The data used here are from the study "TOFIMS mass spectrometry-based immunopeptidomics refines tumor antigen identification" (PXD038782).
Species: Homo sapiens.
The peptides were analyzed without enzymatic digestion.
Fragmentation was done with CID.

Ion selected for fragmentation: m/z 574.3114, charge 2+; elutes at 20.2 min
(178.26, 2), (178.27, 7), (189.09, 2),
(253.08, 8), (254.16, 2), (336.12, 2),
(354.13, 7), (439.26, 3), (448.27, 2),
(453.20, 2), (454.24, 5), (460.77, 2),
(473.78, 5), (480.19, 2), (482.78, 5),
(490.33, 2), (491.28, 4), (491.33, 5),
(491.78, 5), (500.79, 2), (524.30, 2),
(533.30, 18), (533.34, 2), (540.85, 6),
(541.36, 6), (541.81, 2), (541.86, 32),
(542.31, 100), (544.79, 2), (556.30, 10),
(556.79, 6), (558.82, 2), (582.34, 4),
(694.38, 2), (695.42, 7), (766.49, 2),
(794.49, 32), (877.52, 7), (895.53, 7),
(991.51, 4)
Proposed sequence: RPAEKLVTSM[+15.9949] (almost certain, 99%)
PTMs: oxidation on M10; Molecular formula: C48H86N14O16S; Protein: Laminin subunit beta-3 (LAMB3, Q13751); Protein positions: 1023-1032; Taxon: Homo sapiens
Assignments: y2 (253.08), y3 (354.13), y4 (453.20), y6 (694.38), y9 (991.51), b2 (254.16), b4 (454.24), b5 (582.34), b6 (695.42), b7 (794.49), b8 (895.53), b8++ (448.27), b9++ (491.78), y2-CH4SO (189.09), y3-H2O (336.12), b8-H2O (877.52), b8-H2O++ (439.26), b9-H2O++ (482.78), a7 (766.49), precursor-CH4SO++ (542.31)